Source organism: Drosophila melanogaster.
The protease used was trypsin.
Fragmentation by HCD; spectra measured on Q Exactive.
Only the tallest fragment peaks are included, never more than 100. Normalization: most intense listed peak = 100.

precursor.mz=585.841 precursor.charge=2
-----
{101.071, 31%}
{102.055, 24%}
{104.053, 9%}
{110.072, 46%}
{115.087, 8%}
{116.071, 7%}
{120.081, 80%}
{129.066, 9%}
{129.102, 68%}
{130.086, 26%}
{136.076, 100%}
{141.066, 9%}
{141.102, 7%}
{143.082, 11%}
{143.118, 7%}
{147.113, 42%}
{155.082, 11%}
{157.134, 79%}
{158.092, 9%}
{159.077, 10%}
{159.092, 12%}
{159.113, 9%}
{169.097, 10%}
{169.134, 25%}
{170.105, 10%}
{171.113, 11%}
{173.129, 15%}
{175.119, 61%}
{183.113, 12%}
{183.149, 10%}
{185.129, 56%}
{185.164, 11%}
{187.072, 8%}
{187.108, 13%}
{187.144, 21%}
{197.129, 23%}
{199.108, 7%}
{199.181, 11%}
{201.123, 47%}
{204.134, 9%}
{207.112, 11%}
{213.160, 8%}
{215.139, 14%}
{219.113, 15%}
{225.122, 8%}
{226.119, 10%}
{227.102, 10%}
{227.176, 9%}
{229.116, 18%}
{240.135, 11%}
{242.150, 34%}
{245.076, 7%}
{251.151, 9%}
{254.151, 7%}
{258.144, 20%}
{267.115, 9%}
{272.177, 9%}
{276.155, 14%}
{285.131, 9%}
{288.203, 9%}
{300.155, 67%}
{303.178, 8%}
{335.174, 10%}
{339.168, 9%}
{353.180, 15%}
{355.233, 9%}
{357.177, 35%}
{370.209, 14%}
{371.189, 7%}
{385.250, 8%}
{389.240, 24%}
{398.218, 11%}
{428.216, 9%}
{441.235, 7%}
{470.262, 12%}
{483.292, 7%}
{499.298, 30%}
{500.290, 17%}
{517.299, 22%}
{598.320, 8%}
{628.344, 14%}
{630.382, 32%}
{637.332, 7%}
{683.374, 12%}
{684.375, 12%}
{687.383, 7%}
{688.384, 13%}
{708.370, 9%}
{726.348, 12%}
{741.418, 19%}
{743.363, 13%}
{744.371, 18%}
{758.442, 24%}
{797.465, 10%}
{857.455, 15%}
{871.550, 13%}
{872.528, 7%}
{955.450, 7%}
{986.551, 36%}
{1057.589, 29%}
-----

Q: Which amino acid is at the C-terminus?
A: That is lysine (K).

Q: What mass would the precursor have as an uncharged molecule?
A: Using (m/z − 1.00728) × 2, the mass is 1169.667 Da.

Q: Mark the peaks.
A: {"y1 +K": 147.113, "y2 +E": 276.155, "y3 +L": 389.240, "y4 +Q": 517.299, "y5 +L": 630.382, "y6 +Q": 758.442, "y8 +DI": 986.551, "y9 +A": 1057.589, "b2 +IA": 185.129, "b3 +D": 300.155, "y1-H2O": 129.102, "y1-NH3": 130.086, "y2-H2O": 258.144, "y6-NH3": 741.418, "a2": 157.134, "internal IQL": 355.233, "internal DIQ": 357.177, "internal QLQ": 370.209, "internal ADIQ": 428.216, "internal DIQL": 470.262, "internal IQLQ": 483.292, "imm Q": 101.071, "imm E": 102.055}

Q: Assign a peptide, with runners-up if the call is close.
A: IADIQLQLEK, 99%

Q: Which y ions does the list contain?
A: y1, y2, y3, y4, y5, y6, y8 and y9.